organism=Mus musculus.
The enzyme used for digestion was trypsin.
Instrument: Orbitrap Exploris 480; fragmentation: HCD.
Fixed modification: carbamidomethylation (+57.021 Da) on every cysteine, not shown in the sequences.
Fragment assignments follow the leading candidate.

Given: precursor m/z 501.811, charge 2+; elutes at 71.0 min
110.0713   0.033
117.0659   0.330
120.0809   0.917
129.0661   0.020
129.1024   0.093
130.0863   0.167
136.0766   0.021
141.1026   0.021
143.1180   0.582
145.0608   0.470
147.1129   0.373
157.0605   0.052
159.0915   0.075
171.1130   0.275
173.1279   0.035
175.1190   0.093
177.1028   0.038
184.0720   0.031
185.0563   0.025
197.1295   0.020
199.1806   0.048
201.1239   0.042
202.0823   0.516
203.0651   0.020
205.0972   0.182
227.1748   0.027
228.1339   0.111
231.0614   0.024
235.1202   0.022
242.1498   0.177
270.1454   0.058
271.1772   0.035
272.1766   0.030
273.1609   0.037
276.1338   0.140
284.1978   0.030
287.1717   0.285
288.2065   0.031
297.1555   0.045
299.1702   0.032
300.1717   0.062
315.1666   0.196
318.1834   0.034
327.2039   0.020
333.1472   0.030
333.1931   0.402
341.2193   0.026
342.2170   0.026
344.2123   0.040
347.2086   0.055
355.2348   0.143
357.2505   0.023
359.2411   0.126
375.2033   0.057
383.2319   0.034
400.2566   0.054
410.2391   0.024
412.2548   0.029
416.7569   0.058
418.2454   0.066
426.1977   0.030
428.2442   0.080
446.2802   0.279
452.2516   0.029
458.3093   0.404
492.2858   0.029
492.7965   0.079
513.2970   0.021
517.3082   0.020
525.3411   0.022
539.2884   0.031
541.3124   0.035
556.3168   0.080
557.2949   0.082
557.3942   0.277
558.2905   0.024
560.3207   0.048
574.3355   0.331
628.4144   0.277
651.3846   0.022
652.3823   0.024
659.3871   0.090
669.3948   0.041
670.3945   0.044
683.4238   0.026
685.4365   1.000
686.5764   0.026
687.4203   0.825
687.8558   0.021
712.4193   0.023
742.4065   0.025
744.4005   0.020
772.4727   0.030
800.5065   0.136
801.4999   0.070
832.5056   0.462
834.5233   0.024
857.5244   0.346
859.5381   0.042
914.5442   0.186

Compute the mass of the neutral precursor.
Multiplying (m/z − 1.00728) by 2 gives a neutral mass of 1001.607 Da.

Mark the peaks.
175.1190 (y1), 288.2065 (y2), 359.2411 (y3), 458.3093 (y4), 628.4144 (y6), 685.4365 (y7), 832.5056 (y8), 416.7569 (y8^2), 171.1130 (b2), 318.1834 (b3), 375.2033 (b4), 271.1772 (y2-17), 342.2170 (y3-17), 300.1717 (b3-18), 143.1180 (a2), 347.2086 (a4), 228.1339 (internal-GAV), 276.1338 (internal-FGA), 284.1978 (internal-VAI), 327.2039 (internal-GAVV), 341.2193 (internal-AVVA), 120.0809 (F immonium)

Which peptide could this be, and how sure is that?
GLFGAVVAIR
Chance of being right: 0.99